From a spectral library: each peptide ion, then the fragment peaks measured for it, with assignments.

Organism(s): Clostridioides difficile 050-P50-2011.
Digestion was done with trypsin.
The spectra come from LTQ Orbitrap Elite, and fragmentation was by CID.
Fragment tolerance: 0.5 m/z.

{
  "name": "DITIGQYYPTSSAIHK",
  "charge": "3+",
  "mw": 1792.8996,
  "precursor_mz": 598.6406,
  "x": [187.06, 199.16, 201.11, 227.17, 229.11, 312.19, 316.16, 330.17, 342.20, 383.24, 401.32, 420.86, 425.26, 429.26, 443.29, 468.96, 471.55, 485.31, 502.36, 504.64, 511.38, 513.60, 516.75, 522.77, 554.36, 559.96, 568.15, 574.63, 575.94, 577.18, 578.28, 580.27, 581.22, 582.24, 583.32, 584.16, 585.41, 586.81, 587.55, 589.03, 590.03, 648.03, 676.57, 677.47, 685.51, 733.16, 734.06, 739.47, 740.55, 768.46, 769.51, 773.35, 774.68, 783.69, 784.60, 840.53, 841.59, 853.52, 854.55, 936.57, 967.63, 968.55, 969.59, 1048.68],
  "relInt": [2, 1, 6, 1, 3, 4, 4, 4, 2, 1, 2, 4, 7, 4, 1, 1, 2, 1, 2, 1, 1, 1, 3, 11, 1, 1, 1, 1, 2, 3, 1, 4, 4, 2, 1, 3, 1, 10, 2, 5, 2, 4, 57, 4, 4, 25, 1, 2, 2, 23, 5, 2, 3, 100, 8, 4, 2, 1, 1, 2, 3, 9, 3, 1],
  "ann": ["", "", "a2", "", "b2", "b3-H2O", "", "b3", "", "", "", "y8^2", "b4-H2O", "", "", "", "", "", "", "", "", "", "", "y14^3", "", "", "", "", "", "", "", "", "", "", "", "", "", "", "", "", "", "y11^2", "y12^2", "", "", "y13^2", "", "", "", "", "", "b7-H2O", "", "y14^2", "", "y8", "y8 iso1", "", "", "", "", "", "", ""]
}
Conf.: 99%

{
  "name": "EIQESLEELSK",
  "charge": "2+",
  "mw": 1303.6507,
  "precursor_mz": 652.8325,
  "x": [234.18, 258.02, 347.12, 353.14, 476.24, 477.26, 482.24, 487.29, 500.20, 522.99, 531.93, 533.30, 545.08, 545.91, 551.23, 569.35, 570.24, 585.53, 586.54, 587.29, 588.45, 605.30, 606.33, 617.40, 621.49, 624.97, 625.97, 634.68, 635.39, 636.44, 639.32, 640.59, 643.68, 644.48, 664.21, 682.30, 685.12, 700.49, 718.52, 719.46, 800.58, 805.36, 806.51, 811.35, 812.36, 828.43, 829.38, 872.38, 877.17, 885.68, 916.54, 922.55, 934.50, 935.53, 940.42, 958.28, 976.50, 1045.60, 1053.50, 1062.60, 1063.58, 1071.64, 1140.53, 1158.64],
  "relInt": [13, 12, 10, 44, 31, 8, 26, 11, 15, 54, 72, 8, 18, 7, 22, 21, 11, 9, 7, 10, 10, 82, 19, 12, 10, 8, 31, 63, 61, 10, 8, 8, 67, 8, 21, 16, 7, 11, 40, 10, 9, 100, 31, 19, 11, 7, 9, 8, 8, 12, 14, 7, 75, 24, 12, 8, 10, 8, 13, 23, 15, 15, 9, 7],
  "ann": ["y2", "", "y3", "b3-H2O", "y4", "y4 iso1", "b4-H2O", "", "b4", "", "y9^2", "", "", "", "", "b5-H2O", "", "", "", "b5", "y10^2", "y5", "y5 iso1", "", "", "", "", "", "", "", "", "", "precursor-H2O^2", "", "", "b6-H2O", "", "b6 or y6-H2O", "y6", "y6 iso1", "", "y7", "y7 iso1", "b7-H2O", "", "", "b7", "", "", "", "", "", "y8", "y8 iso1", "b8-H2O", "", "", "y9-NH3", "b9-H2O", "y9", "y9 iso1", "b9", "b10-H2O", ""]
}
Conf.: 99%

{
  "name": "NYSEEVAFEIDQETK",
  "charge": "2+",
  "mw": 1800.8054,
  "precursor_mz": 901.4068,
  "x": [563.16, 588.10, 603.29, 619.38, 620.28, 621.38, 623.22, 705.38, 720.82, 722.30, 733.37, 743.34, 752.53, 753.33, 763.21, 774.84, 776.36, 783.08, 792.28, 793.42, 794.44, 801.97, 814.35, 837.37, 841.12, 844.69, 845.49, 847.42, 862.49, 863.42, 869.28, 875.86, 884.09, 885.19, 889.81, 897.99, 927.46, 939.55, 940.50, 992.97, 1009.53, 1010.50, 1011.46, 1051.47, 1062.49, 1069.58, 1070.45, 1077.58, 1080.49, 1081.52, 1082.58, 1179.69, 1180.62, 1182.62, 1183.70, 1293.59, 1297.60, 1308.80, 1503.81, 1524.64, 1525.75, 1555.87, 1656.81, 1657.93],
  "relInt": [4, 4, 5, 5, 17, 4, 6, 4, 5, 17, 10, 5, 100, 5, 4, 5, 8, 5, 4, 11, 4, 14, 5, 8, 5, 6, 4, 4, 23, 6, 4, 5, 13, 9, 8, 4, 4, 5, 5, 5, 24, 19, 7, 4, 6, 6, 4, 5, 32, 20, 5, 12, 9, 13, 8, 5, 4, 5, 7, 7, 5, 4, 5, 4],
  "ann": ["", "", "y5-NH3", "", "y5", "y5 iso1", "b5", "b6-NH3", "", "b6", "y6", "", "", "", "", "", "b7-NH3", "", "", "b7", "b7 iso1", "", "", "", "", "", "", "", "y7", "y7 iso1", "", "", "", "", "", "", "", "", "", "", "y8", "y8 iso1", "", "b9-H2O", "y9-H2O", "b9", "b9 iso1", "", "y9", "y9 iso1", "", "y10", "y10 iso1", "b10", "b10 iso1", "", "b11", "y11", "", "y13", "y13 iso1", "", "", ""]
}
Conf.: 99%